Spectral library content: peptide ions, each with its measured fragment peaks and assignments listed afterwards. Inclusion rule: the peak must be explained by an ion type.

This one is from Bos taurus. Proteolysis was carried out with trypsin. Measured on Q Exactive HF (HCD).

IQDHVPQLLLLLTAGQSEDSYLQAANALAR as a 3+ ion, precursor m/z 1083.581
```
173.093 (8) [internal TA]
175.119 (27) [y1]
186.089 (7) [internal GQ]
199.180 (12) [internal LL-CO]
215.139 (7) [internal LT]
226.118 (9) [internal PQ]
227.175 (17) [internal LL]
242.150 (8) [b2]
246.156 (31) [y2]
257.126 (8) [internal AGQ]
339.203 (11) [internal PQL]
358.172 (6) [internal TAGQ]
359.241 (19) [y3]
409.711 (10) [b7²⁺]
430.278 (18) [y4]
466.252 (56) [b8²⁺]
494.236 (20) [b4]
522.795 (100) [b9²⁺]
544.319 (41) [y5]
579.338 (94) [b10²⁺]
593.304 (77) [b5]
615.356 (54) [y6]
635.879 (34) [b11²⁺]
678.457 (12) [internal PQLLLL]
686.393 (83) [y7]
733.939 (11) [b13-H2O²⁺]
742.946 (7) [b13²⁺]
797.428 (12) [y8-NH3]
814.453 (84) [y8]
818.417 (21) [b7]
927.537 (76) [y9]
931.499 (53) [b8]
1044.583 (76) [b9]
1090.599 (36) [y10]
1157.667 (83) [b10]
1177.632 (55) [y11]
1270.752 (56) [b11]
1292.659 (53) [y12]
1383.837 (35) [b12]
1421.703 (46) [y13]
1466.870 (10) [b13-H2O]
1484.879 (10) [b13]
1491.714 (7) [y14-NH3]
1508.733 (77) [y14]
1537.914 (10) [b14-H2O]
1555.926 (7) [b14]
1612.953 (8) [b15]
1619.769 (11) [y15-NH3]
1636.796 (18) [y15]
1676.794 (14) [y16-NH3]
1693.820 (75) [y16]
1764.857 (29) [y17]
1848.874 (6) [y18-NH3]
1865.908 (28) [y18]
1978.989 (8) [y19]
```
Confidence: very high

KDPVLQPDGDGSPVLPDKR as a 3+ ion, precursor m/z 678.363
```
175.119 (40) [y1]
226.118 (20) [b2-H2O]
244.130 (20) [b2]
258.149 (21) [y4²⁺]
303.214 (92) [y2]
412.753 (48) [y7²⁺]
515.293 (84) [y4]
553.332 (20) [b5]
628.376 (55) [y5]
681.395 (39) [b6]
727.460 (20) [y6]
824.500 (100) [y7]
968.540 (25) [y9]
1209.563 (20) [b12]
1352.683 (21) [y13]
```
Confidence: very high

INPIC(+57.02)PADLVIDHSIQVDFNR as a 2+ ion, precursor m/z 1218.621
```
120.080 (7) [F immonium]
175.119 (11) [y1]
183.149 (28) [internal PI-CO]
211.144 (18) [internal PI]
228.135 (49) [b2]
325.187 (35) [b3]
371.175 (45) [internal PIC(+57.02)]
397.206 (6) [internal PADL]
410.277 (13) [a4]
436.230 (26) [y3]
438.271 (14) [b4]
485.215 (8) [internal NPIC(+57.02)]
496.276 (6) [internal PADLV]
551.254 (14) [y4]
581.273 (9) [b5-NH3]
598.299 (13) [b5]
650.321 (8) [y5]
654.289 (15) [internal PIC(+57.02)PAD]
778.385 (17) [y6]
891.469 (12) [y7]
919.973 (32) [y16²⁺]
978.495 (20) [y8]
991.470 (7) [y17-NH3²⁺]
999.984 (34) [y17²⁺]
1096.047 (8) [y19-H2O²⁺]
1105.058 (80) [y19²⁺]
1115.555 (57) [y9]
1162.083 (9) [y20²⁺]
1209.615 (8) [prec-H2O²⁺]
1230.586 (38) [y10]
1343.670 (45) [y11]
1442.739 (28) [y12]
1555.817 (32) [y13]
1670.842 (14) [y14]
1838.952 (100) [y16]
1998.982 (34) [y17]
```
Confidence: very high